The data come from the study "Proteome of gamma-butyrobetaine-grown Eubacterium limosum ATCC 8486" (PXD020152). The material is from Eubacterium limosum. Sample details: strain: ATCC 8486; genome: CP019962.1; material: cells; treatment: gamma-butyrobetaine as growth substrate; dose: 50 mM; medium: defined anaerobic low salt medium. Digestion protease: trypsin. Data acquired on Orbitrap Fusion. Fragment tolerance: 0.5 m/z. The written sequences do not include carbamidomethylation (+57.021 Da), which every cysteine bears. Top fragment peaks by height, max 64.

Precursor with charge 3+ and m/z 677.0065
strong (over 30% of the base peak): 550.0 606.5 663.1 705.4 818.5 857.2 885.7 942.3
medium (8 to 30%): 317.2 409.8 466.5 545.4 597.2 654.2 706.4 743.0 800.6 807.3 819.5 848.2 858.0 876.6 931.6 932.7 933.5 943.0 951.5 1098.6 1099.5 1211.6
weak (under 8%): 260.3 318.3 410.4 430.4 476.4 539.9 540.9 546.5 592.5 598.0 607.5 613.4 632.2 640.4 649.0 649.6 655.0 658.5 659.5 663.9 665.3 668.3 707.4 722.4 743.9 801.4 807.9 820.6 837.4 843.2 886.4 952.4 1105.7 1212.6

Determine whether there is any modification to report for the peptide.
No modifications to list.

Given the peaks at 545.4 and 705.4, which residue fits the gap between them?
The two peaks differ by 160.0; this matches cysteine (C) with carbamidomethylation, residue mass 160.0.

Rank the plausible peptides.
1. HQDELVDGGFILCDIGLK 0.99

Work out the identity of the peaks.
ion	m/z
y2	260.3
y3	317.2
y7^2	409.8
y4	430.4
y8^2	466.5
b9^2	476.4
y9^2	539.9
y5	545.4
y5 iso1	546.5
b10^2	550.0
y11^2 or b11-18^2	597.2
b11^2	606.5
b12-18^2 or y12^2	654.2
b12^2	663.1
y6	705.4
y6 iso1	706.4
b6	722.4
b13^2	743.0
b14^2	800.6
y7	818.5
y7 iso1	819.5
b7	837.4
b15^2	857.2
b16-18^2	876.6
b16^2	885.7
y8	931.6
b17^2	942.3
b9	951.5
b9 iso1	952.4
b10	1098.6
b10 iso1	1099.5
b11	1211.6
b11 iso1	1212.6

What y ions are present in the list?
y2, y3, y4, y5, y6, y7, y8 and y9.

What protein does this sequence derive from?
2-oxoacid:ferredoxin oxidoreductase subunit alpha (B2M23_11700, A0AAC9QUZ5), residues 79 to 96 (other genes whose proteins hold it: 2).

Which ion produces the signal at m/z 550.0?
The peak at m/z 550.0 is the ion b10^2, which here means the first 10 residues (HQDELVDGGF), charge 2+.